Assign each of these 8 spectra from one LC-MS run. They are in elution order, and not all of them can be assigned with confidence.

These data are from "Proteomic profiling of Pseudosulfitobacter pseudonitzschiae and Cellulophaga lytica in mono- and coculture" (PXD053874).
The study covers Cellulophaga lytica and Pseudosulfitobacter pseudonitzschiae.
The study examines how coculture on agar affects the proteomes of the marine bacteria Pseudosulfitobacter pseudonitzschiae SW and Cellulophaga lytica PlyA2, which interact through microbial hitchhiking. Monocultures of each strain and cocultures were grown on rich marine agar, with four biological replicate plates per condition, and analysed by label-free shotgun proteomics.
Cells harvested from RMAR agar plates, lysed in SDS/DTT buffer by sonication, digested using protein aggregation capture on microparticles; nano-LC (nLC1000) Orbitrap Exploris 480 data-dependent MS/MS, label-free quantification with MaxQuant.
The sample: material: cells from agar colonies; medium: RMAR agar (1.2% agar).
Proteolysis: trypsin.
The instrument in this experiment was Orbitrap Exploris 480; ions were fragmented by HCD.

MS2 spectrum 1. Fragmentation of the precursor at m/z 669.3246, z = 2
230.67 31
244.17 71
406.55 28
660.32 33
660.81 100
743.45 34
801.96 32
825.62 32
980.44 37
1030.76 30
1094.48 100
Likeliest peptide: TRDKYSNDNPK
Confidence: 60%
Measured neutral mass: 1336.635 Da
Labelled peaks: 244.17 = y2; 660.32 = parent-H2O^2+; 660.81 = parent-NH3^2+; 980.44 = b8; 1094.48 = b9

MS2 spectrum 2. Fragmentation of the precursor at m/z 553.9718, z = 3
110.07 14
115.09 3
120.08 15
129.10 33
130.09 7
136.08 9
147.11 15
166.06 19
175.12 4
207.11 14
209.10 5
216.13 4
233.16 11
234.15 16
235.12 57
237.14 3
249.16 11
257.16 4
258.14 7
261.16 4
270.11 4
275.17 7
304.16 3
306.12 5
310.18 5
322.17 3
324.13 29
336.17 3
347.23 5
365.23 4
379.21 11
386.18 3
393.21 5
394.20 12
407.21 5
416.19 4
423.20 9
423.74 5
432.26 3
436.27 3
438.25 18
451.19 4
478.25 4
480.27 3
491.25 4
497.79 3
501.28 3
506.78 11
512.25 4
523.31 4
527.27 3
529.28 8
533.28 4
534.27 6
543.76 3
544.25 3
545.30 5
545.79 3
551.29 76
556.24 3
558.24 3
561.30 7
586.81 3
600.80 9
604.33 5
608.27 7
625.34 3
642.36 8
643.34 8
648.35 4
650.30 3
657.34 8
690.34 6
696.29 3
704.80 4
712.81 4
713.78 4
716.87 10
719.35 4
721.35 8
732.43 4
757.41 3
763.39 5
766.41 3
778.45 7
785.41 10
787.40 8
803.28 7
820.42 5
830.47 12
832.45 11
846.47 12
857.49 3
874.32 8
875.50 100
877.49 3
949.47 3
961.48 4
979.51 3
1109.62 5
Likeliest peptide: KVHADPHPGNFLISK
Confidence: 99%
Intensity explained: 62% | Source protein: ABC-1 domain-containing protein (Celly_3162, F0RE24) | Measured neutral mass: 1658.894 Da
Labelled peaks: 110.07 = imm H; 120.08 = imm F; 129.10 = y1-H2O; 130.09 = y1-NH3; 147.11 = y1; 209.10 = internal-HA; 216.13 = y2-H2O; 233.16 = internal-FL-CO; 234.15 = y2; 235.12 = internal-PH; 237.14 = internal-VH; 261.16 = internal-FL; 324.13 = internal-HAD; 347.23 = y3; 365.23 = b3; 393.21 = b7^2+; 416.19 = internal-PGNF; 423.20 = internal-VHAD; 436.27 = b4; 438.25 = y8^2+; 478.25 = y13^3+; 506.78 = y9^2+; 527.27 = b10^2+; 529.28 = internal-PGNFL; 533.28 = b5-H2O; 534.27 = b5-NH3; 551.29 = b5; 600.80 = b11^2+; 642.36 = internal-PGNFLI; 648.35 = b6; 650.30 = internal-PHPGNF; 657.34 = b12^2+; 716.87 = y13^2+; 757.41 = a7; 766.41 = y14^2+; 778.45 = y7; 785.41 = b7; 857.49 = y8-H2O; 875.50 = y8; 1109.62 = y10

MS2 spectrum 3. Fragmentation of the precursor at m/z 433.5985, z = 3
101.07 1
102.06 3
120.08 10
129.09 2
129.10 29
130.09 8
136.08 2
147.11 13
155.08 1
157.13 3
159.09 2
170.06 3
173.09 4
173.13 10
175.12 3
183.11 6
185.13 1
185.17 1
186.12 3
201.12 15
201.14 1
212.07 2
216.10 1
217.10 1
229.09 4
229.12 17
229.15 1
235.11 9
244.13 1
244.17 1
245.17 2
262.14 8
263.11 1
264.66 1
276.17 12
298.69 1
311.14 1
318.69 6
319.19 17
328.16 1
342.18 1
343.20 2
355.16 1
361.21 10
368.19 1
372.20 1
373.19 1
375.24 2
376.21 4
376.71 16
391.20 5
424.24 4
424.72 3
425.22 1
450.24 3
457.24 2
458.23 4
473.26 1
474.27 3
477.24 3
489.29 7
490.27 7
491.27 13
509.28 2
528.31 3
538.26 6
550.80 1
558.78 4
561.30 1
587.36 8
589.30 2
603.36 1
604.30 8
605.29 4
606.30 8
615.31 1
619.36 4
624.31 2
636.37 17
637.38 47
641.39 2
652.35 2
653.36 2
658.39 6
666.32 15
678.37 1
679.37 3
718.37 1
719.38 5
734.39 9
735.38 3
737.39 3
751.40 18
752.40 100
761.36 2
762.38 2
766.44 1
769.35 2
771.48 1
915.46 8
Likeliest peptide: VKTAQLALNNVK
Confidence: 90%
Intensity explained: 13% | Source protein: Efflux transporter, RND family, MFP subunit (Celly_1893, F0RCL9) | Measured neutral mass: 1297.774 Da
Labelled peaks: 101.07 = imm Q; 129.10 = y1-H2O; 130.09 = y1-NH3; 147.11 = y1; 264.66 = b5^2+; 343.20 = y3-NH3; 457.24 = y4-NH3; 474.27 = y4; 528.31 = b5; 587.36 = y5; 641.39 = b6; 658.39 = y6; 771.48 = y7
Apparently also in the isolation window: IDFKVDK, 2+, precursor 432.75. Ions: 229.12 = b2; 262.14 = y2; 361.21 = y3; 636.37 = y5; 718.37 = b6; 751.40 = y6

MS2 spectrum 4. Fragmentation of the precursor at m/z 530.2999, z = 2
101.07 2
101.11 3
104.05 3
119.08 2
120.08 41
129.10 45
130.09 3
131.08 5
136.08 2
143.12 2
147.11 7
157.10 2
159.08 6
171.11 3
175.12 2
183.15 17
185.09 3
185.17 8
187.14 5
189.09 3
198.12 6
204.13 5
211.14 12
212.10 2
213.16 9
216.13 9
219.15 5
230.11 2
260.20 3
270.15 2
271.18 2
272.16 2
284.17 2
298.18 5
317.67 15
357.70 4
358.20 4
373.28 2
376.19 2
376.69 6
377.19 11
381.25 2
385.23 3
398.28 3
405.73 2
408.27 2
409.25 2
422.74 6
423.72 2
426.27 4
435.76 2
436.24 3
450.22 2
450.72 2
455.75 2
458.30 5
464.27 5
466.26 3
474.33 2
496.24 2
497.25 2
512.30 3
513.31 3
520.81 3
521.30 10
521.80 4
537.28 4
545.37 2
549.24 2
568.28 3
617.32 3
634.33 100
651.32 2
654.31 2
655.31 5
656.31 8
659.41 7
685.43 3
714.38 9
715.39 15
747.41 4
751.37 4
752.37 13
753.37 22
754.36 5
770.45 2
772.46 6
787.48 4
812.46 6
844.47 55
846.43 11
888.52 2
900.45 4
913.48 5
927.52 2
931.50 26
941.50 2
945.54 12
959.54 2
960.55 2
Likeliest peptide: KSPIPTGFGR
Confidence: 99%
Intensity explained: 49% | Source protein: ATP synthase subunit a (atpB, F0RHV1) | Measured neutral mass: 1058.585 Da
Labelled peaks: 101.11 = a1; 120.08 = imm F; 131.08 = internal-TG-CO; 157.10 = internal-SP-CO; 159.08 = internal-TG; 175.12 = y1; 183.15 = internal-PI-CO; 185.09 = internal-SP; 198.12 = b2-H2O; 211.14 = internal-PI; 216.13 = b2; 298.18 = internal-SPI; 317.67 = y6^2+; 398.28 = a4; 405.73 = b8-H2O^2+; 408.27 = b4-H2O; 409.25 = b4-NH3; 422.74 = y8^2+; 426.27 = b4; 466.26 = y9^2+; 537.28 = y5; 634.33 = y6; 747.41 = y7; 844.47 = y8; 913.48 = y9-H2O; 931.50 = y9

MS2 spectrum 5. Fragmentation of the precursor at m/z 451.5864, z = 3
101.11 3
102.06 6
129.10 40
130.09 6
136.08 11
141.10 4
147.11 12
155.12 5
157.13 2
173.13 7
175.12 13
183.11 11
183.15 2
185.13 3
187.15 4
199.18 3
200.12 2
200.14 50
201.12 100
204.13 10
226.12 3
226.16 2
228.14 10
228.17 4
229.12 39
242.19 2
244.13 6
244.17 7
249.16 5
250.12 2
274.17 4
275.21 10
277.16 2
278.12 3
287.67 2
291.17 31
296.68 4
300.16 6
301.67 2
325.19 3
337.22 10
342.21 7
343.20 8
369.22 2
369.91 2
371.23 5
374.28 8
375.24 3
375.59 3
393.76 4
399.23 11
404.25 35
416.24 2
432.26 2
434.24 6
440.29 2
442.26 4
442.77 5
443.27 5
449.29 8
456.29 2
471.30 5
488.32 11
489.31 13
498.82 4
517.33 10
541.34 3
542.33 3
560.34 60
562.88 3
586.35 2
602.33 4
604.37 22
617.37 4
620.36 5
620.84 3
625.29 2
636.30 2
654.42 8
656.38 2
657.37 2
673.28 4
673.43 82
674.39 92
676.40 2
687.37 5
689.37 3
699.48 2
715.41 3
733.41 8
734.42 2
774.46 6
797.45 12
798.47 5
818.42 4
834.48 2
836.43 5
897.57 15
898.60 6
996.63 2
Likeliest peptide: IKNYTESIISGK
Confidence: 99%
Intensity explained: 20% | Source protein: Glucose-6-phosphate isomerase (pgi, F0REV5) | Measured neutral mass: 1351.737 Da
Labelled peaks: 101.11 = imm K; 102.06 = imm E; 129.10 = y1-H2O; 130.09 = y1-NH3; 136.08 = imm Y; 147.11 = y1; 204.13 = y2; 242.19 = b2; 291.17 = y3; 301.67 = b5-H2O^2+; 404.25 = y4; 517.33 = y5; 586.35 = y6-H2O; 602.33 = b5-H2O; 604.37 = y6; 733.41 = y7

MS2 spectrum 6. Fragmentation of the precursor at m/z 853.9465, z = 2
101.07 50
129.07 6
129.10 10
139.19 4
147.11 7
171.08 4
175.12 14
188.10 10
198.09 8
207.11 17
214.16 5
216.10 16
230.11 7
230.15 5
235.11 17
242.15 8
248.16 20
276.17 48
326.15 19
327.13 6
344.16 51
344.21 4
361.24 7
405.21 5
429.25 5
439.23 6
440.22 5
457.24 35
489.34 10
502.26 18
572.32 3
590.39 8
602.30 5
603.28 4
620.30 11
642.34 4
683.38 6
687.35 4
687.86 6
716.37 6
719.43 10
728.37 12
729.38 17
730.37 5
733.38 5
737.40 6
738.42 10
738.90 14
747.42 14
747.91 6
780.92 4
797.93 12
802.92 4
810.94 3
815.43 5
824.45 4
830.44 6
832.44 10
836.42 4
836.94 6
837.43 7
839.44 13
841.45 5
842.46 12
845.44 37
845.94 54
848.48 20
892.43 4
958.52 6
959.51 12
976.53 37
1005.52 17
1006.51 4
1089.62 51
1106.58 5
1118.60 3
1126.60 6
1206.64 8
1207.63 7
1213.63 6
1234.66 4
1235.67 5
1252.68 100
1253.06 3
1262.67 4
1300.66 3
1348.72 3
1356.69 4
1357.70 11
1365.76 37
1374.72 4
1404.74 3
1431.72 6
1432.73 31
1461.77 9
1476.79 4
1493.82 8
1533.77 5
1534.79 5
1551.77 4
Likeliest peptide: SFVGSSGNLISRPETR
Confidence: 90%
Intensity explained: 13% | Source protein: Beta-agarase (Celly_2860, F0RBM7) | Measured neutral mass: 1705.878 Da
Labelled peaks: 175.12 = y1; 207.11 = a2; 235.11 = b2; 276.17 = y2; 405.21 = y3; 502.26 = y4; 687.35 = y13^2+; 716.37 = b14^2+; 728.37 = y6-NH3; 841.45 = y7-NH3; 1356.69 = y13-NH3; 1431.72 = b14

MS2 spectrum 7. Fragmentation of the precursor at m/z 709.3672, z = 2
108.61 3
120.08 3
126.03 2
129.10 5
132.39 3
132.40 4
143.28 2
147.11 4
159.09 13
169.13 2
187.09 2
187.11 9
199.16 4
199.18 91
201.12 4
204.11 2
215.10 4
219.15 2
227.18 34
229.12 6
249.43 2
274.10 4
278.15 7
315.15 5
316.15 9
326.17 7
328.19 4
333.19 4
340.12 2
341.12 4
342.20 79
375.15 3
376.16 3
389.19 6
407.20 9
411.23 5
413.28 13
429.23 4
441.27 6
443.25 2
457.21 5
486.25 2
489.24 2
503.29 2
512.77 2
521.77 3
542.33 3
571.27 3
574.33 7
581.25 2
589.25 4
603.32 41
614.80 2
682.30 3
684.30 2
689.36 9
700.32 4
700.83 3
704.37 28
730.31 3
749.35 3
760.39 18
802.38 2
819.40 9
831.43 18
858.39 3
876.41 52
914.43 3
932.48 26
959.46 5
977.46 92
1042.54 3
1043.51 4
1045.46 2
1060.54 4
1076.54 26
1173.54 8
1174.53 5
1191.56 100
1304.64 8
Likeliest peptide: IIDVTGDTPVEMK
Confidence: 99%
Intensity explained: 76% | Source protein: 2,3,4,5-tetrahydropyridine-2,6-dicarboxylate N-succinyltransferase (Celly_0077, F0RFH0) | Measured neutral mass: 1416.720 Da
Labelled peaks: 129.10 = y1-H2O; 147.11 = y1; 187.11 = internal-DV-CO; 199.18 = a2; 201.12 = internal-VT; 215.10 = internal-DV; 227.18 = b2; 229.12 = internal-ID; 274.10 = internal-TGD; 278.15 = y2; 316.15 = internal-DVT; 326.17 = internal-PVE; 328.19 = internal-IDV; 342.20 = b3; 375.15 = internal-TGDT; 389.19 = y3-H2O; 407.20 = y3; 413.28 = a4; 441.27 = b4; 457.21 = internal-PVEM; 489.24 = y9^2+; 542.33 = b5; 603.32 = y5; 704.37 = y6; 819.40 = y7; 876.41 = y8; 959.46 = y9-H2O; 977.46 = y9; 1076.54 = y10; 1173.54 = y11-H2O; 1174.53 = y11-NH3; 1191.56 = y11; 1304.64 = y12
Apparently also in the isolation window: GDWQTAADAAVSAR, 2+, precursor 709.84. Ions: 333.19 = y3; 574.33 = y6; 689.36 = y7; 730.31 = b7; 760.39 = y8; 831.43 = y9; 1060.54 = y11

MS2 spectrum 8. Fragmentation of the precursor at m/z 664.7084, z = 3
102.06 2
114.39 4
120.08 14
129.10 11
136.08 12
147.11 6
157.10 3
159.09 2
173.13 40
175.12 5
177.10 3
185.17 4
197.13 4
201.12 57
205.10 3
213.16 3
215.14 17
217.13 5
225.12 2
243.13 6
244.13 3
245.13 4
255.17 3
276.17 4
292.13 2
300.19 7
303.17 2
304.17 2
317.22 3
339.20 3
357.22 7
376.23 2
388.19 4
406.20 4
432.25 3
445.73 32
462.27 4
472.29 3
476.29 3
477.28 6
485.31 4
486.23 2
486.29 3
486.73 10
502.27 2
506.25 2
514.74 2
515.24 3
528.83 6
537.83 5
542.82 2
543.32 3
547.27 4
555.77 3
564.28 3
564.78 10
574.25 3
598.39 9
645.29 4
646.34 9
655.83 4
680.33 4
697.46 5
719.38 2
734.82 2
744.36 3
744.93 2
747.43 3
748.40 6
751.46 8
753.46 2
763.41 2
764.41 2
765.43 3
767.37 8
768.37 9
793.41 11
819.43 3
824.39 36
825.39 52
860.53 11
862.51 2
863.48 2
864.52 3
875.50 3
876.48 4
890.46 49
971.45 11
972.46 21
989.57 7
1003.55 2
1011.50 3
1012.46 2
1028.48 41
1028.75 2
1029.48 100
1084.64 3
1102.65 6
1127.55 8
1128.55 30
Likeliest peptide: ELYVKDKLIPFVDDAVK
Confidence: 99%
Intensity explained: 29% | Source protein: Gliding motility-associated lipoprotein GldB (Celly_2006, F0RDR7) | Measured neutral mass: 1991.103 Da
Labelled peaks: 102.06 = a1; 120.08 = imm F; 129.10 = y1-H2O; 136.08 = imm Y; 147.11 = y1; 215.14 = a2; 225.12 = b2-H2O; 243.13 = b2; 300.19 = y3-NH3; 317.22 = y3; 357.22 = internal-DKL; 388.19 = b3-H2O; 406.20 = b3; 432.25 = y4; 445.73 = y8^2+; 485.31 = internal-KDKL; 486.29 = b8-H2O^2+; 502.27 = y9^2+; 542.82 = b9-H2O^2+; 543.32 = b9-NH3^2+; 547.27 = y5; 574.25 = internal-PFVDD; 645.29 = internal-PFVDDA; 646.34 = y6; 793.41 = y7; 875.50 = y15^2+; 876.48 = b7; 890.46 = y8; 989.57 = b8; 1003.55 = y9; 1084.64 = b9-H2O; 1102.65 = b9